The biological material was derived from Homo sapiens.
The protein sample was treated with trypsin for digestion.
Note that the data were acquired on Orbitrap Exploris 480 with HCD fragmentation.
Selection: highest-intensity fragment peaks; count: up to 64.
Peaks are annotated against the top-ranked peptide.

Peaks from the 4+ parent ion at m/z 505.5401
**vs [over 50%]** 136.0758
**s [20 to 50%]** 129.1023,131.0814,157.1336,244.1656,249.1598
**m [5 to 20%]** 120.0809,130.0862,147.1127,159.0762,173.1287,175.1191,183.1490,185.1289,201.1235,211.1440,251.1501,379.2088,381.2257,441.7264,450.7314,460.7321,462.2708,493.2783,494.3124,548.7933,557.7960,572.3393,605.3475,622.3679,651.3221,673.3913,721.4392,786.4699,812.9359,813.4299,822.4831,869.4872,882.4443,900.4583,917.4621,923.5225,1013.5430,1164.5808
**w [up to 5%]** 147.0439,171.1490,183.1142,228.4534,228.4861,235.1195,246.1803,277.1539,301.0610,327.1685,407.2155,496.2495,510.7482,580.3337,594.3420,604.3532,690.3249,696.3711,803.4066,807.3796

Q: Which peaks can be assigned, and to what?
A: 147.1127 -> y1 +K, 244.1656 -> y2 +P, 381.2257 -> y3 +H, 494.3124 -> y4 +L, 622.3679 -> y5 +Q, 721.4392 -> y6 +V, 822.4831 -> y7 +T, 812.9359 -> y14++, 869.4872 -> y15++ +L, 185.1289 -> b2 +LA, 129.1023 -> y1-H2O, 130.0862 -> y1-NH3, 605.3475 -> y5-NH3, 157.1336 -> a2, 173.1287 -> internal SL-CO, 183.1142 -> internal SL-H2O, 183.1490 -> internal PL-CO, 201.1235 -> internal SL, 211.1440 -> internal PL, 235.1195 -> internal HP, 251.1501 -> internal LH, 379.2088 -> internal QLH, 136.0758 -> immonium Y

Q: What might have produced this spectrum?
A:
1. LAPLGRPYESLTVQLHPK [0.99]

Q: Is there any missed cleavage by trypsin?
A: Count: 0.

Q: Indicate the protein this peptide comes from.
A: Zinc finger and SCAN domain-containing protein 16 (ZSCAN16, Q9H4T2), residues 144 to 161.

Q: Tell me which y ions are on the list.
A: y1, y2, y3, y4, y5, y6, y7, y14 and y15.